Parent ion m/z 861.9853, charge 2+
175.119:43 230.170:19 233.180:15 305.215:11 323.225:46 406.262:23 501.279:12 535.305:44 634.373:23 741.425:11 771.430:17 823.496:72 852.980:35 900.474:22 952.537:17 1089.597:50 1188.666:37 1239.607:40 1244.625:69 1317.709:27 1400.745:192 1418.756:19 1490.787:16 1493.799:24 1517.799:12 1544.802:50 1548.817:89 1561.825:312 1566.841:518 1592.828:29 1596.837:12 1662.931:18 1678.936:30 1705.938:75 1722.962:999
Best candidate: (tmtpro)-TEVEESK(tmtpro)HR
Posterior probability: 90%
Also possible: none
Molecular formula: C61[13C]14H125N17[15N]4O24
Calculated monoisotopic mass: 1721.9557 Da
Mass error: +0.2 ppm
Share of listed intensity explained: 43%
Backbone bonds with an ion: 4 of 8
Source protein: Homer protein homolog 2 (HOMER2, A0A9F5J372)
Peak identities: 175.119 (y1); 1089.597 (y6); 1188.666 (y7); 1317.709 (y8); 406.262 (b1); 535.305 (b2); 634.373 (b3); 852.980 (parent-18^2); 1722.962 (parent); 305.215 (whole tag)

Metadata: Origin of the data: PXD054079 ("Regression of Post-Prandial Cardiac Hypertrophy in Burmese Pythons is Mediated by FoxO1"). Sample: Python bivittatus. Experimental condition: material: heart ventricle tissue; mixed: pooled feeding timepoints (TMT multiplex). The peptides come from proteins digested with trypsin. The spectra were recorded on Q Exactive HF-X. Fragment m/z values are singly charged equivalents where a charge could be assigned, and as recorded otherwise.